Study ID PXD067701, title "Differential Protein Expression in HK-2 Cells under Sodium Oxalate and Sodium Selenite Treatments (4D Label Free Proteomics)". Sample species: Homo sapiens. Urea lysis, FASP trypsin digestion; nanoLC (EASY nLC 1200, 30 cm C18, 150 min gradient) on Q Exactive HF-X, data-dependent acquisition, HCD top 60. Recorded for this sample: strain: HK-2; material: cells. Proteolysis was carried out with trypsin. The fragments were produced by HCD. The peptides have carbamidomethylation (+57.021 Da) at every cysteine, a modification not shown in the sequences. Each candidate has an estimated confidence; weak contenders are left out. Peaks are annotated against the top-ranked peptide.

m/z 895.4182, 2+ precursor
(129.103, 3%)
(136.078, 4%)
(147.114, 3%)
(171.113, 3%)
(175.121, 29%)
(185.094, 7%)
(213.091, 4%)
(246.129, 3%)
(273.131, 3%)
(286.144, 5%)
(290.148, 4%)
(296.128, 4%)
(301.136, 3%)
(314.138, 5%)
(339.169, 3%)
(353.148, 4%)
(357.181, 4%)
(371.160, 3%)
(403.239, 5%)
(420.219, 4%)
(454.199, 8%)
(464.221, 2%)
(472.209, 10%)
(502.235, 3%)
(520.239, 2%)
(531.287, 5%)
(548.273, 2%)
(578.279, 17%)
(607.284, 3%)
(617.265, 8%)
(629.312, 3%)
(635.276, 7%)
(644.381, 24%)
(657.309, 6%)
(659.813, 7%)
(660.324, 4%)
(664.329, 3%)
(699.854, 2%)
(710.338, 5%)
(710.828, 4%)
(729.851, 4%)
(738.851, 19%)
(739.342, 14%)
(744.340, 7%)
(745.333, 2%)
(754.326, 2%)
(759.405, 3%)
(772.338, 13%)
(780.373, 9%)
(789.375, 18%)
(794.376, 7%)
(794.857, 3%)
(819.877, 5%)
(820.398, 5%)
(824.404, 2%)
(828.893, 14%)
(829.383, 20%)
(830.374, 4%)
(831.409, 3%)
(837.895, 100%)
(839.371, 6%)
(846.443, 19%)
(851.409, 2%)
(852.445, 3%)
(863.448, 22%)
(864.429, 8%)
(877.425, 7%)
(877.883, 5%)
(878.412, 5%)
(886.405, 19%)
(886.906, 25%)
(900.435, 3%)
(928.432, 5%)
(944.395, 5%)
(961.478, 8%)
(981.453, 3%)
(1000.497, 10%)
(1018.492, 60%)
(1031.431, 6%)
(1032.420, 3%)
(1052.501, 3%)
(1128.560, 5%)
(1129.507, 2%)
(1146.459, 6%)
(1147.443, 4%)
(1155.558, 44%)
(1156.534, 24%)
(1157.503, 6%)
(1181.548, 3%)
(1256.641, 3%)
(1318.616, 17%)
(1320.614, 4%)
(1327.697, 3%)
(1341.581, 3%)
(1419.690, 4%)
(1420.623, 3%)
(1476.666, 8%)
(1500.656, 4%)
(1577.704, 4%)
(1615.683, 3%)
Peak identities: 175.121 [y1] | 290.148 [y2] | 403.239 [y3] | 531.287 [y4] | 644.381 [y5] | 759.405 [y6] | 846.443 [y7] | 961.478 [y8] | 1018.492 [y9] | 1155.558 [y10] | 578.279 [y10++] | 1318.616 [y11] | 659.813 [y11++] | 1419.690 [y12] | 710.338 [y12++] | 1476.666 [y13] | 738.851 [y13++] | 1577.704 [y14] | 789.375 [y14++] | 837.895 [y15++] | 213.091 [b2] | 314.138 [b3] | 371.160 [b4] | 472.209 [b5] | 635.276 [b6] | 772.338 [b7] | 944.395 [b9] | 1031.431 [b10] | 1146.459 [b11] | 1500.656 [b14] | 1615.683 [b15] | 1000.497 [y9-H2O] | 729.851 [y13-H2O++] | 780.373 [y14-H2O++] | 828.893 [y15-H2O++] | 829.383 [y15-NH3++] | 296.128 [b3-H2O] | 353.148 [b4-H2O] | 454.199 [b5-H2O] | 617.265 [b6-H2O] | 754.326 [b7-H2O] | 185.094 [a2] | 286.144 [a3] | 607.284 [a6] | 744.340 [a7] | 886.405 [parent-H2O++] | 886.906 [parent-NH3++] | 357.181 [internal DLQ] | 657.309 [internal PTGTYH] | 136.078 [immonium Y]
Suggested sequence: DPTGTYHGDSDLQLDR
P(correct): 0.99
PTMs: none; Theoretical neutral mass: 1788.7915 Da; Precursor mass error: +17.0 ppm; Source protein: Tubulin beta chain (TUBB, P07437); Position in protein: 31-46; Organism: Homo sapiens; Stretches of unproven order: none